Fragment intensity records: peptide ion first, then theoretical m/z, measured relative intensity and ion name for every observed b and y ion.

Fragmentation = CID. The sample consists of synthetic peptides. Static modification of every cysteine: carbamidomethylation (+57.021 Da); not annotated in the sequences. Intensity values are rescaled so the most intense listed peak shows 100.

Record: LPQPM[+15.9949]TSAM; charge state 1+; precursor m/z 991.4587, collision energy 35
308.127, 1 <y3>
339.203, 2 <b3>
409.175, 1 <y4>
436.255, 1 <b4>
556.211, 1 <y5>
583.291, 7 <b5>
653.263, 100 <y6>
684.339, 8 <b6>
771.371, 8 <b7>
781.322, 7 <y7>
842.408, 23 <b8>
878.375, 12 <y8>

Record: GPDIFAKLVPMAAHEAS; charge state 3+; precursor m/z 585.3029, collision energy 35
177.087, 1 <y2>
270.108, 3 <b3>
293.135, 1 <y6 2+>
306.130, 1 <y3>
358.655, 1 <y7 2+>
365.200, 1 <b7 2+>
383.193, 4 <b4>
407.182, 83 <y8 2+>
421.742, 1 <b8 2+>
443.188, 2 <y4>
456.716, 2 <y9 2+>
471.276, 34 <b9 2+>
513.258, 1 <y10 2+>
514.226, 5 <y5>
519.803, 9 <b10 2+>
530.261, 3 <b5>
577.305, 1 <y11 2+>
601.298, 2 <b6>
612.824, 5 <y12 2+>
620.842, 4 <b12 2+>
656.360, 1 <b13 2+>
686.358, 23 <y13 2+>
716.303, 5 <y7>
724.890, 1 <b14 2+>
729.393, 5 <b7>
742.900, 6 <y14 2+>
789.411, 4 <b15 2+>
800.414, 5 <y15 2+>
813.356, 100 <y8>
824.929, 52 <b16 2+>
842.477, 5 <b8>
848.940, 1 <y16 2+>
912.424, 1 <y9>
941.545, 47 <b9>
1025.508, 1 <y10>
1038.598, 1 <b10>
1169.639, 1 <b11>

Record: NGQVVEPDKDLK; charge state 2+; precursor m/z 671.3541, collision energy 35
260.197, 39 <y2>
300.130, 29 <b3>
358.203, 2 <y6 2+>
375.224, 12 <y3>
399.199, 22 <b4>
472.258, 4 <y8 2+>
484.246, 8 <b9 2+>
498.267, 13 <b5>
503.319, 24 <y4>
585.822, 24 <y10 2+>
598.301, 12 <b11 2+>
614.333, 30 <y11 2+>
618.346, 33 <y5>
627.310, 50 <b6>
715.398, 61 <y6>
724.362, 2 <b7>
839.389, 10 <b8>
844.441, 36 <y7>
943.509, 71 <y8>
967.484, 7 <b9>
1042.578, 37 <y9>
1082.511, 100 <b10>
1170.636, 1 <y10>
1195.595, 23 <b11>
1227.658, 2 <y11>

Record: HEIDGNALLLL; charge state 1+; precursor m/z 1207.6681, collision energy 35
380.193, 1 <b3>
471.354, 1 <y4>
495.220, 4 <b4>
542.391, 1 <y5>
552.241, 1 <b5>
656.434, 1 <y6>
666.284, 3 <b6>
713.456, 1 <y7>
737.321, 9 <b7>
850.405, 28 <b8>
941.567, 3 <y9>
963.489, 57 <b9>
1076.573, 100 <b10>

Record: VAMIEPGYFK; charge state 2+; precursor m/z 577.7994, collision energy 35
171.113, 4 <b2>
294.181, 5 <y2>
302.153, 19 <b3>
415.237, 16 <b4>
427.226, 2 <y7 2+>
457.245, 1 <y3>
492.747, 100 <y8 2+>
514.266, 1 <y4>
528.265, 6 <y9 2+>
544.280, 22 <b5>
611.319, 53 <y5>
641.333, 1 <b6>
698.354, 1 <b7>
740.361, 73 <y6>
853.445, 54 <y7>
861.417, 6 <b8>
984.486, 43 <y8>
1008.486, 3 <b9>
1055.523, 7 <y9>

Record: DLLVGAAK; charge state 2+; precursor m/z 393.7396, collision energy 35
147.113, 1 <y1>
173.608, 1 <y4 2+>
218.150, 1 <y2>
223.142, 1 <y5 2+>
229.118, 49 <b2>
279.684, 1 <y6 2+>
289.187, 1 <y3>
336.226, 1 <y7 2+>
342.202, 28 <b3>
346.208, 20 <y4>
441.271, 12 <b4>
445.277, 50 <y5>
498.292, 1 <b5>
558.361, 100 <y6>
569.329, 1 <b6>
640.366, 1 <b7>
671.445, 1 <y7>

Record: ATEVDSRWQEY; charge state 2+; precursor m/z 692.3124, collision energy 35
302.135, 5 <b3>
311.124, 8 <y2>
380.185, 1 <b7 2+>
391.185, 4 <y5 2+>
401.203, 7 <b4>
434.701, 1 <y6 2+>
439.182, 6 <y3>
473.225, 1 <b8 2+>
492.215, 1 <y7 2+>
516.230, 11 <b5>
537.254, 12 <b9 2+>
541.749, 1 <y8 2+>
601.775, 100 <b10 2+>
603.262, 3 <b6>
625.262, 16 <y4>
656.794, 3 <y10 2+>
759.363, 31 <b7>
781.363, 6 <y5>
868.395, 15 <y6>
945.442, 27 <b8>
983.422, 28 <y7>
1073.501, 57 <b9>
1082.490, 12 <y8>
1202.544, 9 <b10>
1211.533, 5 <y9>
1312.580, 1 <y10>

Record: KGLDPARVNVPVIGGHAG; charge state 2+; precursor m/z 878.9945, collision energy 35
284.135, 4 <y3>
299.208, 2 <b3>
341.157, 4 <y4>
398.178, 15 <y5>
414.235, 39 <b4>
476.272, 1 <b9 2+>
510.285, 1 <y11 2+>
511.262, 12 <y6>
511.287, 12 <b5>
525.806, 1 <b10 2+>
574.333, 1 <b11 2+>
582.325, 1 <b6>
588.336, 1 <y12 2+>
610.331, 7 <y7>
623.854, 3 <y13 2+>
623.867, 3 <b12 2+>
672.381, 35 <y14 2+>
680.409, 3 <b13 2+>
707.383, 54 <y8>
729.894, 6 <y15 2+>
737.430, 3 <b15 2+>
738.426, 5 <b7>
786.436, 7 <y16 2+>
805.960, 70 <b16 2+>
806.452, 70 <y9>
814.947, 28 <y17 2+>
837.494, 6 <b8>
841.478, 100 <b17 2+>

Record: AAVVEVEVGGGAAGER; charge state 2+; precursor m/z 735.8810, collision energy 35
242.150, 2 <b3>
304.162, 4 <y2>
337.664, 1 <y8 2+>
341.218, 4 <b4>
361.183, 22 <y3>
387.199, 3 <y9 2+>
432.220, 31 <y4>
470.261, 11 <b5>
501.254, 1 <y11 2+>
503.257, 14 <y5>
560.279, 27 <y6>
565.775, 1 <y12 2+>
569.329, 15 <b6>
615.310, 9 <y13 2+>
617.300, 63 <y7>
674.322, 100 <y8>
698.372, 38 <b7>
700.362, 2 <y15 2+>
773.390, 38 <y9>
797.440, 64 <b8>
854.462, 46 <b9>
902.433, 28 <y10>
911.483, 27 <b10>
968.505, 14 <b11>
1001.501, 16 <y11>
1039.542, 26 <b12>
1110.579, 27 <b13>
1130.544, 14 <y12>
1167.600, 9 <b14>
1229.612, 4 <y13>
1296.643, 10 <b15>

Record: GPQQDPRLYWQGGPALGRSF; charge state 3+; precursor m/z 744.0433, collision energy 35
253.118, 1 <y2>
283.140, 2 <b3>
290.166, 1 <y5 2+>
374.211, 9 <y7 2+>
390.193, 1 <b7 2+>
402.722, 2 <y8 2+>
409.219, 1 <y3>
411.199, 4 <b4>
431.233, 1 <y9 2+>
446.735, 1 <b8 2+>
466.241, 19 <y4>
495.262, 3 <y10 2+>
526.226, 28 <b5>
528.267, 5 <b9 2+>
579.325, 11 <y5>
588.301, 4 <y11 2+>
621.307, 11 <b10 2+>
623.278, 2 <b6>
650.362, 5 <y6>
669.833, 2 <y12 2+>
685.336, 18 <b11 2+>
713.847, 4 <b12 2+>
726.375, 3 <y13 2+>
747.415, 14 <y7>
779.379, 2 <b7>
790.884, 1 <b14 2+>
804.426, 14 <y14 2+>
804.436, 14 <y8>
826.402, 8 <b15 2+>
852.952, 100 <y15 2+>
861.458, 38 <y9>
882.944, 19 <b16 2+>
892.464, 3 <b8>
910.466, 22 <y16 2+>
911.455, 10 <b17 2+>
974.495, 34 <y17 2+>
989.506, 13 <b18 2+>
989.516, 13 <y10>
1033.022, 1 <b19 2+>
1038.524, 18 <y18 2+>
1055.527, 8 <b9>
1175.596, 4 <y11>
1241.606, 4 <b10>
1338.659, 1 <y12>
1369.665, 2 <b11>
1426.686, 1 <b12>
1451.743, 1 <y13>
1483.708, 2 <b13>

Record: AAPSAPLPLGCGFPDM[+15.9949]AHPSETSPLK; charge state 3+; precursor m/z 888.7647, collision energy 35
260.197, 1 <y2>
273.168, 1 <y5 2+>
327.166, 6 <b4>
357.250, 1 <y3>
381.206, 2 <y7 2+>
398.203, 6 <b5>
444.282, 6 <y4>
495.256, 3 <b6>
498.261, 2 <y9 2+>
533.780, 1 <y10 2+>
545.329, 3 <y5>
607.298, 5 <y11 2+>
608.340, 4 <b7>
664.811, 2 <y12 2+>
674.372, 2 <y6>
705.393, 4 <b8>
713.338, 10 <y13 2+>
761.404, 4 <y7>
786.872, 4 <y14 2+>
815.383, 9 <y15 2+>
818.477, 3 <b9>
858.457, 30 <y8>
875.499, 6 <b10>
903.919, 4 <b18 2+>
923.909, 5 <y17 2+>
952.445, 2 <b19 2+>
980.451, 2 <y18 2+>
995.516, 2 <y9>
995.961, 2 <b20 2+>
1028.977, 28 <y19 2+>
1060.482, 5 <b21 2+>
1111.006, 5 <b22 2+>
1134.045, 100 <y21 2+>
1154.522, 5 <b23 2+>
1169.564, 26 <y22 2+>
1203.049, 1 <b24 2+>
1213.588, 8 <y11>
1239.619, 4 <b13>
1259.591, 3 <b25 2+>
1328.615, 2 <y12>
1336.672, 2 <b14>
1425.668, 1 <y13>
1451.699, 15 <b15>
1572.736, 1 <y14>
1629.758, 7 <y15>

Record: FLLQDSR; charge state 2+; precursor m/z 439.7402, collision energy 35
175.119, 1 <y1>
253.122, 1 <y4 2+>
261.160, 41 <b2>
262.151, 21 <y2>
309.664, 10 <y5 2+>
366.206, 1 <y6 2+>
374.244, 10 <b3>
377.178, 9 <y3>
502.302, 4 <b4>
505.237, 24 <y4>
617.329, 13 <b5>
618.321, 100 <y5>
704.361, 1 <b6>
731.405, 3 <y6>

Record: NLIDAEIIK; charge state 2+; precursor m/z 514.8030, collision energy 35
147.113, 1 <y1>
228.134, 24 <b2>
260.197, 1 <y2>
287.184, 1 <y5 2+>
341.218, 24 <b3>
344.697, 1 <y6 2+>
373.281, 1 <y3>
401.239, 2 <y7 2+>
456.245, 2 <b4>
457.781, 3 <y8 2+>
502.324, 2 <y4>
527.282, 1 <b5>
573.361, 4 <y5>
656.325, 1 <b6>
688.388, 48 <y6>
769.409, 1 <b7>
801.472, 100 <y7>
882.493, 3 <b8>
914.556, 1 <y8>